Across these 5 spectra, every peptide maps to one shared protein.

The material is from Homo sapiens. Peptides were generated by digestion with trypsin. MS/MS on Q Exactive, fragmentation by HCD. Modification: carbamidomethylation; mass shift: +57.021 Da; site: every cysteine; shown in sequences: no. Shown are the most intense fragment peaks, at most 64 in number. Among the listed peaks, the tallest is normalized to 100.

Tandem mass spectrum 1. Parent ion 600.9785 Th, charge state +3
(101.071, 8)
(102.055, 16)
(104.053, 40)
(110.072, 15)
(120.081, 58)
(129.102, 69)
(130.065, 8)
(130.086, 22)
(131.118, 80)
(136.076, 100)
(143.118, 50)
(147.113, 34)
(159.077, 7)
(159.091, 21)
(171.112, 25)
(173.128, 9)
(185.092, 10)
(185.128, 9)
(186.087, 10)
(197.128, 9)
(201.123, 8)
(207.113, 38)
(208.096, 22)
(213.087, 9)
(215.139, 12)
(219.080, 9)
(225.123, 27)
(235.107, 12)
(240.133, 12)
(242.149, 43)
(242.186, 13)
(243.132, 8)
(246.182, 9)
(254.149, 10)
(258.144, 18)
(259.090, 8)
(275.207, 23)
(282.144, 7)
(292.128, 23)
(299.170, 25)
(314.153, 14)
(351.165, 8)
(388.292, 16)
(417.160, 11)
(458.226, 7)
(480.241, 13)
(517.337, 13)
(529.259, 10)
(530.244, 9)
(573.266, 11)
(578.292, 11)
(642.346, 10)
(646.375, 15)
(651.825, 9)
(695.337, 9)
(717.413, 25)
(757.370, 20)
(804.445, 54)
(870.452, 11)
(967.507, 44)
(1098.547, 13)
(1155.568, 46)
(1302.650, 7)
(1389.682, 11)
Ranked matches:
#1 LQGISFGMYSAEELKK	0.99
Peak identities:
(101.071, 8) "imm Q"
(102.055, 16) "imm E"
(104.053, 40) "imm M"
(110.072, 15) "?"
(120.081, 58) "imm F"
(129.102, 69) "y1-H2O"
(130.065, 8) "?"
(130.086, 22) "y1-NH3"
(131.118, 80) "?"
(136.076, 100) "imm Y"
(143.118, 50) "int GI-CO"
(147.113, 34) "y1"
(159.077, 7) "int SA"
(159.091, 21) "?"
(171.112, 25) "int GI"
(173.128, 9) "int IS-CO"
(185.092, 10) "?"
(185.128, 9) "?"
(186.087, 10) "int QG"
(197.128, 9) "?"
(201.123, 8) "int IS"
(207.113, 38) "int SF-CO"
(208.096, 22) "?"
(213.087, 9) "?"
(215.139, 12) "int EL-CO"
(219.080, 9) "?"
(225.123, 27) "b2-NH3"
(235.107, 12) "int SF"
(240.133, 12) "int GIS-H2O"
(242.149, 43) "b2"
(242.186, 13) "int LK"
(243.132, 8) "int EL"
(246.182, 9) "?"
(254.149, 10) "?"
(258.144, 18) "int GIS"
(259.090, 8) "int EE"
(275.207, 23) "y2"
(282.144, 7) "b3-NH3"
(292.128, 23) "int SFG"
(299.170, 25) "b3"
(314.153, 14) "?"
(351.165, 8) "?"
(388.292, 16) "y3"
(417.160, 11) "int SAEE"
(458.226, 7) "?"
(480.241, 13) "?"
(517.337, 13) "y4"
(529.259, 10) "?"
(530.244, 9) "?"
(573.266, 11) "?"
(578.292, 11) "y10++"
(642.346, 10) "?"
(646.375, 15) "y5"
(651.825, 9) "y11++"
(695.337, 9) "y12++"
(717.413, 25) "y6"
(757.370, 20) "?"
(804.445, 54) "y7"
(870.452, 11) "?"
(967.507, 44) "y8"
(1098.547, 13) "y9"
(1155.568, 46) "?"
(1302.650, 7) "y11"
(1389.682, 11) "y12"

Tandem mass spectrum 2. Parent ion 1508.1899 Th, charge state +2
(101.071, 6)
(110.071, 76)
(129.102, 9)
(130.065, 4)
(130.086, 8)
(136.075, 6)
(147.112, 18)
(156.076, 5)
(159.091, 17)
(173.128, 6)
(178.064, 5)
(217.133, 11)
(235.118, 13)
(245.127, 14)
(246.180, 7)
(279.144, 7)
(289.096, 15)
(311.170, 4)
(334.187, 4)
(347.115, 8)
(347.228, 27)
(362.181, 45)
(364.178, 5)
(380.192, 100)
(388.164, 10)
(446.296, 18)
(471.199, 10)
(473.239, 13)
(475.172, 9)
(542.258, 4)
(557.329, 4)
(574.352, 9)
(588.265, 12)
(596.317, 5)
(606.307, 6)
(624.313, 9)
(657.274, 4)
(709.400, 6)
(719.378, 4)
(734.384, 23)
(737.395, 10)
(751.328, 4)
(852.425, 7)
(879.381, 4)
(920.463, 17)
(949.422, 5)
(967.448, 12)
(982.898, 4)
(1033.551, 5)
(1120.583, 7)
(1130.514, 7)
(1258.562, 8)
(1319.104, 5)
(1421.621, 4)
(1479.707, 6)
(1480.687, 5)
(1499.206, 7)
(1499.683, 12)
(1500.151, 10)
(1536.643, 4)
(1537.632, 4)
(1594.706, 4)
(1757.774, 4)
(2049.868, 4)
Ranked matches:
#1 EIHPFIDDYQYDTEESLWCQVTVK	0.99
Peak identities:
(101.071, 6) "imm Q"
(110.071, 76) "imm H"
(129.102, 9) "y1-H2O"
(130.065, 4) "?"
(130.086, 8) "y1-NH3"
(136.075, 6) "imm Y"
(147.112, 18) "y1"
(156.076, 5) "?"
(159.091, 17) "imm W"
(173.128, 6) "?"
(178.064, 5) "?"
(217.133, 11) "int PF-CO"
(235.118, 13) "int HP"
(245.127, 14) "int PF"
(246.180, 7) "y2"
(279.144, 7) "?"
(289.096, 15) "int CQ"
(311.170, 4) "?"
(334.187, 4) "?"
(347.115, 8) "int WC"
(347.228, 27) "y3"
(362.181, 45) "b3-H2O"
(364.178, 5) "?"
(380.192, 100) "b3"
(388.164, 10) "int CQV"
(446.296, 18) "y4"
(471.199, 10) "?"
(473.239, 13) "int PFID"
(475.172, 9) "int WCQ"
(542.258, 4) "?"
(557.329, 4) "y5-NH3"
(574.352, 9) "y5"
(588.265, 12) "int PFIDD"
(596.317, 5) "a5"
(606.307, 6) "b5-H2O"
(624.313, 9) "b5"
(657.274, 4) "?"
(709.400, 6) "a6"
(719.378, 4) "b6-H2O"
(734.384, 23) "y6"
(737.395, 10) "b6"
(751.328, 4) "int PFIDDY"
(852.425, 7) "b7"
(879.381, 4) "?"
(920.463, 17) "y7"
(949.422, 5) "?"
(967.448, 12) "b8"
(982.898, 4) "b16-H2O++"
(1033.551, 5) "y8"
(1120.583, 7) "y9"
(1130.514, 7) "b9"
(1258.562, 8) "b10"
(1319.104, 5) "?"
(1421.621, 4) "b11"
(1479.707, 6) "y12"
(1480.687, 5) "?"
(1499.206, 7) "?"
(1499.683, 12) "parent-NH3++"
(1500.151, 10) "?"
(1536.643, 4) "b12"
(1537.632, 4) "?"
(1594.706, 4) "?"
(1757.774, 4) "?"
(2049.868, 4) "?"

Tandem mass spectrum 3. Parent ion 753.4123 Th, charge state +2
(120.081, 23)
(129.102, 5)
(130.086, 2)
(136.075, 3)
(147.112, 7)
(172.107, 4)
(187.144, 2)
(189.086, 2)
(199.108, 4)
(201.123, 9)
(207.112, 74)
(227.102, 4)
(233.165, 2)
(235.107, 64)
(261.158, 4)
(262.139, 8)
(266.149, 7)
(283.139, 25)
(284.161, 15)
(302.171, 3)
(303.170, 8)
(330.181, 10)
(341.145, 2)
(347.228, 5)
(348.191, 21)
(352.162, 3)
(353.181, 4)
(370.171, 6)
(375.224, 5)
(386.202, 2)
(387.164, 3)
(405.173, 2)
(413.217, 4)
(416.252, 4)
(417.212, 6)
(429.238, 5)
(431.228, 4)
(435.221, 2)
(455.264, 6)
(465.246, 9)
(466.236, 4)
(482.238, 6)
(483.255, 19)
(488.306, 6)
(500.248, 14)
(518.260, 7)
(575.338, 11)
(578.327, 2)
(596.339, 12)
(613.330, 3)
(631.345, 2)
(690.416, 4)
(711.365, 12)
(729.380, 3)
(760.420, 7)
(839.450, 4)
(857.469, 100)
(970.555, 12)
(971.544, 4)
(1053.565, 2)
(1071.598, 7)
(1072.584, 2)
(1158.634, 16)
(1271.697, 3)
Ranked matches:
#1 SFLSTLPGQSLIDK	0.99
Peak identities:
(120.081, 23) "imm F"
(129.102, 5) "y1-H2O"
(130.086, 2) "y1-NH3"
(136.075, 3) "?"
(147.112, 7) "y1"
(172.107, 4) "?"
(187.144, 2) "?"
(189.086, 2) "int ST"
(199.108, 4) "?"
(201.123, 9) "int LS"
(207.112, 74) "a2"
(227.102, 4) "?"
(233.165, 2) "int FL-CO"
(235.107, 64) "b2"
(261.158, 4) "int FL"
(262.139, 8) "y2"
(266.149, 7) "?"
(283.139, 25) "int PGQ"
(284.161, 15) "int LST-H2O"
(302.171, 3) "int LST"
(303.170, 8) "?"
(330.181, 10) "b3-H2O"
(341.145, 2) "?"
(347.228, 5) "?"
(348.191, 21) "b3"
(352.162, 3) "?"
(353.181, 4) "?"
(370.171, 6) "int PGQS"
(375.224, 5) "y3"
(386.202, 2) "int GQSL"
(387.164, 3) "?"
(405.173, 2) "?"
(413.217, 4) "?"
(416.252, 4) "?"
(417.212, 6) "b4-H2O"
(429.238, 5) "y8++"
(431.228, 4) "?"
(435.221, 2) "b4"
(455.264, 6) "?"
(465.246, 9) "?"
(466.236, 4) "?"
(482.238, 6) "?"
(483.255, 19) "int PGQSL"
(488.306, 6) "y4"
(500.248, 14) "?"
(518.260, 7) "b5-H2O"
(575.338, 11) "y5"
(578.327, 2) "?"
(596.339, 12) "int PGQSLI"
(613.330, 3) "?"
(631.345, 2) "b6-H2O"
(690.416, 4) "?"
(711.365, 12) "?"
(729.380, 3) "?"
(760.420, 7) "y7"
(839.450, 4) "?"
(857.469, 100) "y8"
(970.555, 12) "y9"
(971.544, 4) "?"
(1053.565, 2) "?"
(1071.598, 7) "y10"
(1072.584, 2) "?"
(1158.634, 16) "y11"
(1271.697, 3) "?"

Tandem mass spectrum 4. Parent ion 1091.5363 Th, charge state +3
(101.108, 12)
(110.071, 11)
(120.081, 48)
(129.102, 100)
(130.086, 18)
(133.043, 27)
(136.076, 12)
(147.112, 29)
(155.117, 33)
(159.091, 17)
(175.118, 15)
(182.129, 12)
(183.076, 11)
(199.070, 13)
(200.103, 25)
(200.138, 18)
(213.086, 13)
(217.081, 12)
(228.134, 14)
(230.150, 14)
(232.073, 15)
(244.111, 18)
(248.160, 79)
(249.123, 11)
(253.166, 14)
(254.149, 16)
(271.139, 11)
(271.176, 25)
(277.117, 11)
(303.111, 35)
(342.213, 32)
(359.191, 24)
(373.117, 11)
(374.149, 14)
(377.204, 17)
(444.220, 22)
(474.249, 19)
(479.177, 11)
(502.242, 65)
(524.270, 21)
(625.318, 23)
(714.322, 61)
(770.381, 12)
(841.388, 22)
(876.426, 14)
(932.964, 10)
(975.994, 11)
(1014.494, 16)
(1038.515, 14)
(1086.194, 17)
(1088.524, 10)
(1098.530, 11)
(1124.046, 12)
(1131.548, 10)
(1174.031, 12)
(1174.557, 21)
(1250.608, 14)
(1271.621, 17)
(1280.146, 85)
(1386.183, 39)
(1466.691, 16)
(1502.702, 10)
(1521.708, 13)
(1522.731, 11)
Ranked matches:
#1 KAAACPDPSLSVWRPDIYFASVSETFETK	0.99
Peak identities:
(101.108, 12) "a1"
(110.071, 11) "?"
(120.081, 48) "imm F"
(129.102, 100) "y1-H2O"
(130.086, 18) "y1-NH3"
(133.043, 27) "imm C(cam)"
(136.076, 12) "imm Y"
(147.112, 29) "y1"
(155.117, 33) "?"
(159.091, 17) "imm W"
(175.118, 15) "?"
(182.129, 12) "b2-H2O"
(183.076, 11) "?"
(199.070, 13) "int SE-H2O"
(200.103, 25) "?"
(200.138, 18) "b2"
(213.086, 13) "int PD"
(217.081, 12) "int SE"
(228.134, 14) "?"
(230.150, 14) "y2-H2O"
(232.073, 15) "int AC"
(244.111, 18) "?"
(248.160, 79) "y2"
(249.123, 11) "int TF"
(253.166, 14) "b3-H2O"
(254.149, 16) "b3-NH3"
(271.139, 11) "?"
(271.176, 25) "b3"
(277.117, 11) "int FE"
(303.111, 35) "int AAC"
(342.213, 32) "b4"
(359.191, 24) "y3-H2O"
(373.117, 11) "int CPD"
(374.149, 14) "int AAAC"
(377.204, 17) "y3"
(444.220, 22) "?"
(474.249, 19) "a5"
(479.177, 11) "?"
(502.242, 65) "b5"
(524.270, 21) "y4"
(625.318, 23) "y5"
(714.322, 61) "b7"
(770.381, 12) "b14++"
(841.388, 22) "y7"
(876.426, 14) "b16++"
(932.964, 10) "b17++"
(975.994, 11) "?"
(1014.494, 16) "b18++"
(1038.515, 14) "y17++"
(1086.194, 17) "?"
(1088.524, 10) "?"
(1098.530, 11) "b11"
(1124.046, 12) "?"
(1131.548, 10) "y19++"
(1174.031, 12) "?"
(1174.557, 21) "?"
(1250.608, 14) "?"
(1271.621, 17) "y22-NH3++"
(1280.146, 85) "y22++"
(1386.183, 39) "y24++"
(1466.691, 16) "?"
(1502.702, 10) "?"
(1521.708, 13) "?"
(1522.731, 11) "b14-NH3"

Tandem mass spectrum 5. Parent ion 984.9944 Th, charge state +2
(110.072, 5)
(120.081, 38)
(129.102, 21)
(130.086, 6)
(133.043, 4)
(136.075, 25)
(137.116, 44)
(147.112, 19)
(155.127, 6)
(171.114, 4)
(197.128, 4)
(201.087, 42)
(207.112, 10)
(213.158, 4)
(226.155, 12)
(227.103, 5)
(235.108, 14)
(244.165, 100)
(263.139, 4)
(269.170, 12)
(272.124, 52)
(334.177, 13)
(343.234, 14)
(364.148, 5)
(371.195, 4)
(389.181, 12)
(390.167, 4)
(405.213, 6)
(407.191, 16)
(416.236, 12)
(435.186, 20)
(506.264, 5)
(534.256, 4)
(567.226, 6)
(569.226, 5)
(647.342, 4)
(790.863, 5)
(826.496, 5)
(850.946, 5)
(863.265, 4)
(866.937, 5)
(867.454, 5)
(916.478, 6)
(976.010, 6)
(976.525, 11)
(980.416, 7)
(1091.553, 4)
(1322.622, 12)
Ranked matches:
#1 AEAYVLACTDQQYLVPK	0.99
Peak identities:
(110.072, 5) "?"
(120.081, 38) "?"
(129.102, 21) "y1-H2O"
(130.086, 6) "y1-NH3"
(133.043, 4) "imm C(cam)"
(136.075, 25) "imm Y"
(137.116, 44) "?"
(147.112, 19) "y1"
(155.127, 6) "?"
(171.114, 4) "?"
(197.128, 4) "int VP"
(201.087, 42) "b2"
(207.112, 10) "int AY-CO"
(213.158, 4) "int VL"
(226.155, 12) "y2-H2O"
(227.103, 5) "?"
(235.108, 14) "int AY"
(244.165, 100) "y2"
(263.139, 4) "int YV"
(269.170, 12) "?"
(272.124, 52) "b3"
(334.177, 13) "int AYV"
(343.234, 14) "y3"
(364.148, 5) "int EAY"
(371.195, 4) "?"
(389.181, 12) "?"
(390.167, 4) "?"
(405.213, 6) "int QYL"
(407.191, 16) "a4"
(416.236, 12) "?"
(435.186, 20) "b4"
(506.264, 5) "a5"
(534.256, 4) "b5"
(567.226, 6) "?"
(569.226, 5) "?"
(647.342, 4) "b6"
(790.863, 5) "?"
(826.496, 5) "?"
(850.946, 5) "?"
(863.265, 4) "?"
(866.937, 5) "?"
(867.454, 5) "?"
(916.478, 6) "?"
(976.010, 6) "?"
(976.525, 11) "?"
(980.416, 7) "?"
(1091.553, 4) "?"
(1322.622, 12) "?"

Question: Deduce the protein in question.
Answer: DNA-directed RNA polymerase I subunit RPA1 (POLR1A, O95602).